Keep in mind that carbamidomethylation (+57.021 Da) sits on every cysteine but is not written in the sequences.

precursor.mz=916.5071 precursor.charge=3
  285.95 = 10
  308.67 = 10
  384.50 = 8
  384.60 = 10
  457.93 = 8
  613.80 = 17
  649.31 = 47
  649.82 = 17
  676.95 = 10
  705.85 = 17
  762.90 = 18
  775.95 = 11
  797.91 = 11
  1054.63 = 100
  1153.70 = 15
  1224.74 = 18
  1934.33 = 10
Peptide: VTHYEGSGPAVQALLAVPILEASGLVR
Match confidence: 0.60
Close rivals: none of these - 0.40
Neutral mass: 2746.499 Da
Annotated peaks: b12++ = 613.80 | b13++ = 649.31 | b14++ = 705.85 | b16++ = 797.91 | y10+ = 1054.63 | y11+ = 1153.70 | y12+ = 1224.74

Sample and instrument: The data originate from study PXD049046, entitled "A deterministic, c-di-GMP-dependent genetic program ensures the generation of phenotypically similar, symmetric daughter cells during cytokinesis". The specimen is from Myxococcus xanthus. Sample details: material: cells; treatment: biotin 100 µM and cephalexin 35 µg/ml; time: 4 h; medium: 1% CTT liquid medium; extract: streptavidin enrichment of biotinylated proteins, on-bead tryptic digest. The proteins had been digested by trypsin. Acquired on Orbitrap Exploris 480 with HCD.